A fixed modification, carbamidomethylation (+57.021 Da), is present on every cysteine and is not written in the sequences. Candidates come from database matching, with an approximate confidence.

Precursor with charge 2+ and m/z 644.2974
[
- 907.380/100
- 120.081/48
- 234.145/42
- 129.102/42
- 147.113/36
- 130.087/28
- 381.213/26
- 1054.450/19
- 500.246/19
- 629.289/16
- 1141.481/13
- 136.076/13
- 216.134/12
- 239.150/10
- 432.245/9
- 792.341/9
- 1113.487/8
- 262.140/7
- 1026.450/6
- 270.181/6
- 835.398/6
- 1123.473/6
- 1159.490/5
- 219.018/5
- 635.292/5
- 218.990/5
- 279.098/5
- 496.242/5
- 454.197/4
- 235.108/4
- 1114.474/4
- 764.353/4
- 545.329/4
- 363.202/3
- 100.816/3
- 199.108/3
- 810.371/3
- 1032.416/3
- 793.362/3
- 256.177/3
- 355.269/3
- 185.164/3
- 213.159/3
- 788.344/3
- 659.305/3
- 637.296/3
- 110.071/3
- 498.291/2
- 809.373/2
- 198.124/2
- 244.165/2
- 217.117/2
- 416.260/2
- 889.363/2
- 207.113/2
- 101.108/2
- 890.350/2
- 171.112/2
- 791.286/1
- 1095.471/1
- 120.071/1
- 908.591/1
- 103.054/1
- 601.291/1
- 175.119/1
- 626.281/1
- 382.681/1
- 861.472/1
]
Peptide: VREDEYDFSK
Confidence in the match: near certain, 99%
Precursor error: +1.8 ppm
Explained intensity: 81%
Bonds covered: 7 of 9
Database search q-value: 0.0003
Organism: Drosophila melanogaster
Measured neutral mass: 1286.580 Da
Order not shown by the fragments: V1-R2, E3-D4
What each peak is: {"101.11": "immonium K", "120.08": "immonium F", "129.10": "y(1)-H2O", "130.09": "y(1)-NH3", "136.08": "immonium Y", "147.11": "y(1)", "207.11": "int. FS-CO", "216.13": "y(2)-H2O", "217.12": "y(2)-NH3", "234.15": "y(2)", "235.11": "int. FS", "239.15": "b(2)-NH3", "256.18": "b(2)", "279.10": "int. YD", "363.20": "y(3)-H2O", "381.21": "y(3)", "454.20": "b(7)^2+", "496.24": "y(4)", "500.25": "b(4)", "601.29": "a(5)", "629.29": "b(5)", "635.29": "prec-H2O^2+", "659.31": "y(5)", "788.34": "y(6)", "889.36": "b(7)-H2O", "890.35": "b(7)-NH3", "907.38": "b(7)", "1026.45": "a(8)", "1032.42": "y(8)", "1054.45": "b(8)", "1113.49": "a(9)", "1123.47": "b(9)-H2O", "1141.48": "b(9)"}

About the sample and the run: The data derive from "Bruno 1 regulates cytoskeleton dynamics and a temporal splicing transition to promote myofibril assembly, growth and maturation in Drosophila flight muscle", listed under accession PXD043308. organism=Drosophila melanogaster. Sample details: material: flight muscle. enzyme=trypsin. Measured on Q Exactive HF (HCD).